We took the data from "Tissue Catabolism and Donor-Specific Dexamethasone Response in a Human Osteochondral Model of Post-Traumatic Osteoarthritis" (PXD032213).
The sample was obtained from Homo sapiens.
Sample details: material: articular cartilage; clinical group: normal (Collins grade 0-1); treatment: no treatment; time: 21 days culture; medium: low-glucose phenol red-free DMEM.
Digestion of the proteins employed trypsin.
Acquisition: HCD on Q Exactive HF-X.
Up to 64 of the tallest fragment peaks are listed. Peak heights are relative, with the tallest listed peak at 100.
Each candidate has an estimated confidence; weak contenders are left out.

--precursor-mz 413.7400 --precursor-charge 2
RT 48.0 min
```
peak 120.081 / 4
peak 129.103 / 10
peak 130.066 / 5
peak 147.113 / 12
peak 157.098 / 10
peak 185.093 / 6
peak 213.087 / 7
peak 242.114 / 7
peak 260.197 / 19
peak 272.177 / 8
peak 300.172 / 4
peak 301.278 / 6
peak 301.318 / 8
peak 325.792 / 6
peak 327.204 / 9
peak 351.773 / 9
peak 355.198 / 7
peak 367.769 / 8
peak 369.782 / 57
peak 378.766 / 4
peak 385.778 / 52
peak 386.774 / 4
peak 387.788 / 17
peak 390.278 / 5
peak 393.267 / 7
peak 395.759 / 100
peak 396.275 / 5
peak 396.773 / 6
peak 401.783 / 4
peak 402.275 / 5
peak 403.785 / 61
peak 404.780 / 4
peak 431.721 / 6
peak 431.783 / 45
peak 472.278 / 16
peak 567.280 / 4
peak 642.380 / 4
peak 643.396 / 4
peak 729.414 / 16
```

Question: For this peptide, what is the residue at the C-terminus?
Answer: K = lysine.

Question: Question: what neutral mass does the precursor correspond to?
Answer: 825.465 Da, where the mass equals 2 times (m/z − 1.00728).

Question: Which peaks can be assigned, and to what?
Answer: 147.11: y1; 260.20: y2; 472.28: y4; 642.38: y6; 729.41: y7; 185.09: b2; 242.11: b3; 355.20: b4; 567.28: b6; 129.10: y1-H2O; 157.10: a2; 327.20: a4

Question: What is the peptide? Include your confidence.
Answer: PSGLPDLK
Posterior probability: 0.99
Alternatives: none close

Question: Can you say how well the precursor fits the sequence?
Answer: The m/z should be 413.7371 in theory, so the error is +7.0 ppm.